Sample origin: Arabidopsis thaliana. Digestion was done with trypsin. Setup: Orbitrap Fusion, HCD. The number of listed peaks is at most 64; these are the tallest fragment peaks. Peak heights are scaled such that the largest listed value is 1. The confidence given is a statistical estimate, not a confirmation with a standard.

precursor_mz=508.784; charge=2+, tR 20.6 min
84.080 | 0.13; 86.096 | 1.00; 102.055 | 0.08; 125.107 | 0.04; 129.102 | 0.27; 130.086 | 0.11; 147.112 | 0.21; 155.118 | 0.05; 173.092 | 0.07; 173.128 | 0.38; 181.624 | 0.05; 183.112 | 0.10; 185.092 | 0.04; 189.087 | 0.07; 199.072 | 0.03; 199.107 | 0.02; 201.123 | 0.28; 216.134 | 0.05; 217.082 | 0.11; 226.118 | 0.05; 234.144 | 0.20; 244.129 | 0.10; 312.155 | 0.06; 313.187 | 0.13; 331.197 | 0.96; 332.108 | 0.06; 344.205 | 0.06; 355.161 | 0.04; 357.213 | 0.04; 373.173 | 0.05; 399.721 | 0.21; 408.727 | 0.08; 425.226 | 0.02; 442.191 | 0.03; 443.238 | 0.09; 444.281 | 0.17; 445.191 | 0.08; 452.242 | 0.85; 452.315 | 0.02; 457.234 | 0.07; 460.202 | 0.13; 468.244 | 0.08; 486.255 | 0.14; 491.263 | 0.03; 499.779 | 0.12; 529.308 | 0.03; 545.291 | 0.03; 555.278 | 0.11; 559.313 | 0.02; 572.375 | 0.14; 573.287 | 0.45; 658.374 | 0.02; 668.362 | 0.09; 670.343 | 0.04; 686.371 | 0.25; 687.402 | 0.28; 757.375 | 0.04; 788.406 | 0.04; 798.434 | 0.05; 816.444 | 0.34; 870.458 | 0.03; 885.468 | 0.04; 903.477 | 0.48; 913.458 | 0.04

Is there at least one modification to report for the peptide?
None.

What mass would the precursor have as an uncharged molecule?
M = (m/z − 1.00728) × 2 = 1015.553 Da.

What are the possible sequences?
LSEDKIPSK (confidence 99%)

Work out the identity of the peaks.
| m/z | ion |
|---|---|
| 84.080 | imm. K-NH3 |
| 86.096 | imm. L/I |
| 102.055 | imm. E |
| 129.102 | y1-H2O |
| 130.086 | y1-NH3 |
| 147.112 | y1 |
| 173.128 | a2 |
| 183.112 | b2-H2O |
| 185.092 | int(PS) |
| 189.087 | int(SE-CO) |
| 199.072 | int(SE-H2O) |
| 201.123 | b2 |
| 216.134 | y2-H2O |
| 217.082 | int(SE) |
| 234.144 | y2 |
| 244.129 | int(DK) |
| 312.155 | b3-H2O |
| 313.187 | y3-H2O |
| 331.197 | y3 |
| 332.108 | int(SED) |
| 344.205 | y6^2+ |
| 355.161 | int(EDK-H2O) |
| 357.213 | int(DKI) |
| 373.173 | int(EDK) |
| 399.721 | y7-H2O^2+ |
| 408.727 | y7^2+ |
| 443.238 | y8-H2O^2+ |
| 444.281 | y4 |
| 445.191 | b4 |
| 452.242 | y8^2+ |
| 460.202 | int(SEDK) |
| 486.255 | int(EDKI) |
| 499.779 | precursor-H2O^2+ |
| 545.291 | a5 |
| 555.278 | b5-H2O |
| 572.375 | y5 |
| 573.287 | b5 |
| 658.374 | a6 |
| 668.362 | b6-H2O |
| 686.371 | b6 |
| 687.402 | y6 |
| 798.434 | y7-H2O |
| 816.444 | y7 |
| 870.458 | b8 |
| 885.468 | y8-H2O |
| 903.477 | y8 |

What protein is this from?
Synaptotagmin-1 (SYT1, Q9SKR2), residues 289 to 297 (shared; other genes: 3).

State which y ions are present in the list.
y1, y2, y3, y4, y5, y6, y7 and y8.

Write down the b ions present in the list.
b2, b4, b5, b6 and b8.